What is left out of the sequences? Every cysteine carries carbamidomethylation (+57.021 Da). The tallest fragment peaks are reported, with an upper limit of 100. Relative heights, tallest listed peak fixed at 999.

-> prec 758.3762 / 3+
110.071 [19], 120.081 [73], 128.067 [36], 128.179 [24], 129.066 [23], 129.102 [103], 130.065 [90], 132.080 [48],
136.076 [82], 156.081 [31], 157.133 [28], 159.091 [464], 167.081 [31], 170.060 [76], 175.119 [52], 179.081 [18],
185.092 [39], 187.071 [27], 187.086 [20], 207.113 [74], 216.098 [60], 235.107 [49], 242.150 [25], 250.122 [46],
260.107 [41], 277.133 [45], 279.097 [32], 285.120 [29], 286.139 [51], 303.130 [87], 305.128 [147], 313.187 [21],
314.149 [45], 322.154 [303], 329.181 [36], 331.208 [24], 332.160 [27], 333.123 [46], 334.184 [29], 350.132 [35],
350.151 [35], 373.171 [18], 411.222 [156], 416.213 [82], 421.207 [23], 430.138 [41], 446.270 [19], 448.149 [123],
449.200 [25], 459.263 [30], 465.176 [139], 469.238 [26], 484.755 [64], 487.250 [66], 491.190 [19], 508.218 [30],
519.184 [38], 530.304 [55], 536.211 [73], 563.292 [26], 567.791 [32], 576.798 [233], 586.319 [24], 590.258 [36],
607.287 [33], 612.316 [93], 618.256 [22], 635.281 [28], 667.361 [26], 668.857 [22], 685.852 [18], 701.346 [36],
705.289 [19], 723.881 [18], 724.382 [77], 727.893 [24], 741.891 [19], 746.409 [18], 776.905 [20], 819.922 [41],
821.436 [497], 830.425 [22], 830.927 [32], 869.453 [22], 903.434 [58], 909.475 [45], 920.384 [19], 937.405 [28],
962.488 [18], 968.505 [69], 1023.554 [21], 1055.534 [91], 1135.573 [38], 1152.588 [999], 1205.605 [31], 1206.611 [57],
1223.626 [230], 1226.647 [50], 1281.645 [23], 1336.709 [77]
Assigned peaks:
110.071	immonium H
120.081	immonium F
136.076	immonium Y
159.091	immonium W
167.081	int. PS-H2O
175.119	y1+
185.092	int. PS
187.071	int. DA
207.113	int. SF-CO
216.098	int. SQ
235.107	int. SF
242.150	int. QL
279.097	int. YD
285.120	int. SSQ-H2O
286.139	int. DAV
303.130	int. SSQ
313.187	int. QLA
314.149	int. PSF-H2O
322.154	a2+
329.181	int. SQL
331.208	y3+
332.160	int. PSF
334.184	y6++
350.132	int. YDA
350.151	b2+
373.171	int. DAVS
411.222	y8++
416.213	int. SSQL
449.200	int. YDAV
459.263	y4+
465.176	b3+
484.755	y9++
508.218	a4+
530.304	y5+
536.211	b4+
567.791	y11-H2O++
576.798	y11++
607.287	a5+
612.316	y12++
635.281	b5+
667.361	y6+
668.857	y13++
723.881	y14-H2O++
724.382	y7+
819.922	y16++
821.436	y8+
869.453	y17++
920.384	b8-NH3+
937.405	b8+
962.488	y19++
968.505	y9+
1055.534	y10+
1152.588	y11+
1205.605	y12-H2O+
1223.626	y12+
1336.709	y13+
Candidate peptides:
* WYDAVSSQLAPSFPGHAQGVR: 99%
PTMs: none
Error: +1.9 ppm
Intensity explained: 74%
Bonds covered: 16 of 20
Neutral mass: 2272.107 Da
Residues whose order the peaks leave open: W1-Y2, S6-Q8, G19-V20

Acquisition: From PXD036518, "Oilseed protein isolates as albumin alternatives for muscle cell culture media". The sample: organism: Glycine max; material: soybean protein isolate; extract: alkaline extraction, acid precipitation, soluble at pH 7.2, ultrafiltration 3 kDa. Proteolysis: trypsin. Instrument = Orbitrap Exploris 480; fragmentation = HCD.